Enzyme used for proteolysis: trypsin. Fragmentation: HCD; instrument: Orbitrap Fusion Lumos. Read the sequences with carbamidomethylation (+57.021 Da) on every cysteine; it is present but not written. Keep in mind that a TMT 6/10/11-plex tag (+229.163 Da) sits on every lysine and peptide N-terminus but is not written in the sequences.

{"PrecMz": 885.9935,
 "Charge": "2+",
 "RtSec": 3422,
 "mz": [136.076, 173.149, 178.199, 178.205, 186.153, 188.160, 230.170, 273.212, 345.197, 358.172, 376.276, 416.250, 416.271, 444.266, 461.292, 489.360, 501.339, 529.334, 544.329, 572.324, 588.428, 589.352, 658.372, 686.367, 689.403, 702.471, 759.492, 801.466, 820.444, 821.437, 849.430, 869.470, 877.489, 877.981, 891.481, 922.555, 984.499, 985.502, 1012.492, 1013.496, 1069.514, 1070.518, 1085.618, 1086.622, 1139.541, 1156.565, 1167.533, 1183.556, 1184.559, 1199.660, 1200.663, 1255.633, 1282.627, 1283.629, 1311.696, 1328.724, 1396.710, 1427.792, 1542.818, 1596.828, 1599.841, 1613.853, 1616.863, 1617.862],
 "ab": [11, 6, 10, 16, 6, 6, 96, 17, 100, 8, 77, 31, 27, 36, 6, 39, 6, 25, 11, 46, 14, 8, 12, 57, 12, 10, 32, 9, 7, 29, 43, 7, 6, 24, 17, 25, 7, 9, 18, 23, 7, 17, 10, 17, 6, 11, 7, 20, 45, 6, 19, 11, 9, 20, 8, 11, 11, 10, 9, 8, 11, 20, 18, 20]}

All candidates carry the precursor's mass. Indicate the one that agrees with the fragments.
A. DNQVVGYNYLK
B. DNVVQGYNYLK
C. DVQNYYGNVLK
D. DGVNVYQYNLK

Final answer: C, DVQNYYGNVLK.

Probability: 0.99
Annotation:
imm. Y 136.076
tag ion 230.170
b1 345.197
y1 376.276
a2 416.271
b2 444.266
y2 489.360
a3 544.329
b3 572.324
y3 588.428
a4 658.372
b4 686.367
y4 702.471
y5 759.492
a5 821.437
b5 849.430
y6 922.555
a6 984.499
b6 1012.492
b6 isotope 1013.496
b7 1069.514
y7 1085.618
b8 1183.556
y8 1199.660
b9 1282.627